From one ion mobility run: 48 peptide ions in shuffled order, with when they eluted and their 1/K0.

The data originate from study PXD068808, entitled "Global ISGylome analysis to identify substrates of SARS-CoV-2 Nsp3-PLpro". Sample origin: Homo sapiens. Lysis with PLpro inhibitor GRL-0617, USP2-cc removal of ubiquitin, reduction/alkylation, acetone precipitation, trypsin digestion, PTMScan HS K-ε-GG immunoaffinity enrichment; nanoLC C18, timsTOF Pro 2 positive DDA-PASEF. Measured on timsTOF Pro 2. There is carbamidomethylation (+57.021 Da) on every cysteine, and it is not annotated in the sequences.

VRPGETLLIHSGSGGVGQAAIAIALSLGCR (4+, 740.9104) RT 48.4 min; 1/K0 = 0.842
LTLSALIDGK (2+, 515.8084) RT 42.8 min; 1/K0 = 0.816
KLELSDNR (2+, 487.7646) RT 19.5 min; 1/K0 = 0.790
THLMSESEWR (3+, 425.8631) RT 26.4 min; 1/K0 = 0.714
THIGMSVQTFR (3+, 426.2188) RT 28.9 min; 1/K0 = 0.733
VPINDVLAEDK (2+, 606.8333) RT 32.3 min; 1/K0 = 0.882
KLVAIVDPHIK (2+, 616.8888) RT 28.7 min; 1/K0 = 0.903
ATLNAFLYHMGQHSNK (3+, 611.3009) RT 34.0 min; 1/K0 = 0.840
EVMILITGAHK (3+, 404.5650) RT 33.3 min; 1/K0 = 0.734
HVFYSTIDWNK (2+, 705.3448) RT 33.3 min; 1/K0 = 0.943
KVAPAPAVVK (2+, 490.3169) RT 19.4 min; 1/K0 = 0.793
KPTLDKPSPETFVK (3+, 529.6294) RT 26.2 min; 1/K0 = 0.811
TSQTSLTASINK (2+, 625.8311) RT 24.6 min; 1/K0 = 0.885
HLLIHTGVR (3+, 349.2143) RT 21.7 min; 1/K0 = 0.724
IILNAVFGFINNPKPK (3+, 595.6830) RT 46.4 min; 1/K0 = 0.858
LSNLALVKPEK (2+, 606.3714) RT 27.8 min; 1/K0 = 0.917
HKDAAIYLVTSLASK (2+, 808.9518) RT 36.5 min; 1/K0 = 1.028
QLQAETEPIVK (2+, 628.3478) RT 27.0 min; 1/K0 = 0.889
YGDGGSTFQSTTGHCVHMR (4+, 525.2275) RT 23.6 min; 1/K0 = 0.795
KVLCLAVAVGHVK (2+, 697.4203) RT 30.2 min; 1/K0 = 0.996
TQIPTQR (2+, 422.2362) RT 18.8 min; 1/K0 = 0.735
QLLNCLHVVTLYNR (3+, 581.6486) RT 39.0 min; 1/K0 = 0.822
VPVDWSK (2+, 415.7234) RT 26.2 min; 1/K0 = 0.728
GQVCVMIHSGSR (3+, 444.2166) RT 23.7 min; 1/K0 = 0.741
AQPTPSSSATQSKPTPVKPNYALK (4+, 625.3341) RT 24.0 min; 1/K0 = 0.890
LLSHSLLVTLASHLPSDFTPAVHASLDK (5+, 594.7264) RT 47.4 min; 1/K0 = 0.881
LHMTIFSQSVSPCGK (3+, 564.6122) RT 34.4 min; 1/K0 = 0.775
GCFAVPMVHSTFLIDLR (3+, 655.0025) RT 46.8 min; 1/K0 = 0.844
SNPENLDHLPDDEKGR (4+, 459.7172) RT 23.4 min; 1/K0 = 0.739
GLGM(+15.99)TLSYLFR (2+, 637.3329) RT 46.0 min; 1/K0 = 0.911
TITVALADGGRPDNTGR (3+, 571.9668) RT 28.3 min; 1/K0 = 0.848
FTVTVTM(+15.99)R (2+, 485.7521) RT 27.5 min; 1/K0 = 0.786
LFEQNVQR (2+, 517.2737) RT 24.0 min; 1/K0 = 0.820
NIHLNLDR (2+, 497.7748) RT 26.9 min; 1/K0 = 0.812
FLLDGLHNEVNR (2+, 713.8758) RT 35.3 min; 1/K0 = 0.988
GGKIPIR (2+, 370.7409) RT 21.1 min; 1/K0 = 0.758
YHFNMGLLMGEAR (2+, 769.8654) RT 40.8 min; 1/K0 = 0.986
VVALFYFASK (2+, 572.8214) RT 44.9 min; 1/K0 = 0.846
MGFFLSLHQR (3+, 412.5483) RT 38.5 min; 1/K0 = 0.732
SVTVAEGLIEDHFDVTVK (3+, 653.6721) RT 42.0 min; 1/K0 = 0.845
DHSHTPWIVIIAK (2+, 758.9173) RT 37.9 min; 1/K0 = 0.974
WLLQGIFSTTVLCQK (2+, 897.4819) RT 52.6 min; 1/K0 = 1.090
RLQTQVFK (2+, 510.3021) RT 22.8 min; 1/K0 = 0.825
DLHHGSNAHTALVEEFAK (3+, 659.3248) RT 27.8 min; 1/K0 = 0.825
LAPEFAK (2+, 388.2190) RT 25.2 min; 1/K0 = 0.752
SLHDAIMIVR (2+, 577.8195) RT 32.5 min; 1/K0 = 0.861
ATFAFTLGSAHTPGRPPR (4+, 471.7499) RT 32.5 min; 1/K0 = 0.778
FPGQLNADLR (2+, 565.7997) RT 32.6 min; 1/K0 = 0.876